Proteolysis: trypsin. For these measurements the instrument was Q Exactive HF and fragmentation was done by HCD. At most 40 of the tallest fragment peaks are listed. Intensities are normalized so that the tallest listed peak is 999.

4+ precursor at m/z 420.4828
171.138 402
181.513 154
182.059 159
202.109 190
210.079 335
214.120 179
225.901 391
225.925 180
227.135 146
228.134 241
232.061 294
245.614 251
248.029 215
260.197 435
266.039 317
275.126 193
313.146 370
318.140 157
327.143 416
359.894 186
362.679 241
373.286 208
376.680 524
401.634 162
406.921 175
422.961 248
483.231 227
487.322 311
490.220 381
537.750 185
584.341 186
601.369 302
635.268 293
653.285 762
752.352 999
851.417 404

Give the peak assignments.
214.12: VN internal
228.13: NL internal
245.61: b4 2+
260.20: y2
275.13: b2
318.14: b5-H2O 2+
327.14: b5 2+
373.29: y3
376.68: b6 2+
483.23: b8 2+
487.32: y4
490.22: b4
584.34: y5-NH3
601.37: y5
635.27: b5-H2O
653.29: b5
752.35: b6
851.42: b7

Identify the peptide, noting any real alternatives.
HHNTYVVNLNNLIK
ID confidence: 99%
Other candidates: none close

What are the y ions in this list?
y2, y3, y4 and y5.

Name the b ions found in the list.
b2, b4, b5, b6, b7 and b8.

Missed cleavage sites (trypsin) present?
No.

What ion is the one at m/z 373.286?
m/z 373.286 = y3; the last 3 residues (LIK), charge 1+.